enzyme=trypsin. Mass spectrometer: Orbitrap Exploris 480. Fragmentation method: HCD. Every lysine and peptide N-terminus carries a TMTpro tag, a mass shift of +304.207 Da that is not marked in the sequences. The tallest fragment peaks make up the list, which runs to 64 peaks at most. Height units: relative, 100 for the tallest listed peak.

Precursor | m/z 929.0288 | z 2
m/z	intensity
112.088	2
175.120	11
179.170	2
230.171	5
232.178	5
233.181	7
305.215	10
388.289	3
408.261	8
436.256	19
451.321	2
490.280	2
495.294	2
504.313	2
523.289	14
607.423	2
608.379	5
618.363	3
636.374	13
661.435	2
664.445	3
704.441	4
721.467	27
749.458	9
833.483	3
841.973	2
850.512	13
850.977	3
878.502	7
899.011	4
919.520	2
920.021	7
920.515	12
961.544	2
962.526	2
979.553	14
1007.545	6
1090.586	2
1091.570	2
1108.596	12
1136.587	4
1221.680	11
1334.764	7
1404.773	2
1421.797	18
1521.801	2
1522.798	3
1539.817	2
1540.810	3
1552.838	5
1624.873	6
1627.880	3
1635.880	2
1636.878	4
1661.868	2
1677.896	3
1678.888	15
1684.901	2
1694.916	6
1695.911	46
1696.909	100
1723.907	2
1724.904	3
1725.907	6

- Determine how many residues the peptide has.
  It has 11 residues.

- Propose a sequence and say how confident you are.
  MSLIEEEGGKR
ID confidence: 99%

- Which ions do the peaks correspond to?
  immonium R-NH3	112.088
y1	175.120
intact tag	305.215
a1	408.261
b1	436.256
y6^2+	490.280
a2	495.294
b2	523.289
y2	607.423
a3	608.379
b3-H2O	618.363
b3	636.374
y3	664.445
y4-NH3	704.441
y4	721.467
b4	749.458
y5-NH3	833.483
b10^2+	841.973
y5	850.512
b5	878.502
precursor-H2O^2+	920.021
precursor-NH3^2+	920.515
y6-H2O	961.544
y6-NH3	962.526
y6	979.553
b6	1007.545
y7-H2O	1090.586
y7-NH3	1091.570
y7	1108.596
b7	1136.587
y8	1221.680
y9	1334.764
y10-NH3	1404.773
y10	1421.797

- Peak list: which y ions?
  y1, y2, y3, y4, y5, y6, y7, y8, y9 and y10.

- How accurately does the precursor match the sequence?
  The deviation from the calculated m/z of 929.0234 is +5.8 ppm.